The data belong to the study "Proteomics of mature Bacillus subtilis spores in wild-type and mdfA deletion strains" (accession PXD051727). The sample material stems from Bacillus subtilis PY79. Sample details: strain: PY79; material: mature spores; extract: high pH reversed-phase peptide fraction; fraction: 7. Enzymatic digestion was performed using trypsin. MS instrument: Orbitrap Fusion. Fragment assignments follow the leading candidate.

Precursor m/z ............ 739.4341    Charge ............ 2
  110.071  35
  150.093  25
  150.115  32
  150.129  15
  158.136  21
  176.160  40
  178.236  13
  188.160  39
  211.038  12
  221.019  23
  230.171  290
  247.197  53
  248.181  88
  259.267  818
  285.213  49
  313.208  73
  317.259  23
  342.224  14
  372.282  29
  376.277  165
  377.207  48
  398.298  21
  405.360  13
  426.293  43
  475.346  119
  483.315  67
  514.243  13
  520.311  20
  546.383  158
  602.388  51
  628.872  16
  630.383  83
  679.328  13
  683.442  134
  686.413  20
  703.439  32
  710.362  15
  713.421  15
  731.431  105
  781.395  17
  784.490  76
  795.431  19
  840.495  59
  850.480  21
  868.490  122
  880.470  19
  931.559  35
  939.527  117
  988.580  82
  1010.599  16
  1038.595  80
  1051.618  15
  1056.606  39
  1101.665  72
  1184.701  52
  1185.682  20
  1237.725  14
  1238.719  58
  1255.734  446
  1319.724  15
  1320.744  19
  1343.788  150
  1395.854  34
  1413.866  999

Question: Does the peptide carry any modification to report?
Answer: Yes, the peptide has a TMT 6/10/11-plex tag on the N-terminus, oxidation on M1 and a TMT 6/10/11-plex tag on K9.

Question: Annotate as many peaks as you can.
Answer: y1 376.277, y2 475.346, y3 546.383, y4 683.442, y4^2 342.224, y5 784.490, y6 931.559, y7 988.580, y8 1101.665, b1 377.207, b5 795.431, b2-CH4SO 426.293, b3-CH4SO 483.315, b4-CH4SO 630.383, b5-CH4SO 731.431, b6-CH4SO 868.490, b7-CH4SO 939.527, b8-CH4SO 1038.595, imm(H) 110.071, whole tag 230.171

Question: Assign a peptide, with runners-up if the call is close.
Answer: [TMT6plex]-M[Oxidation]LGFTHAVK[TMT6plex] (99%)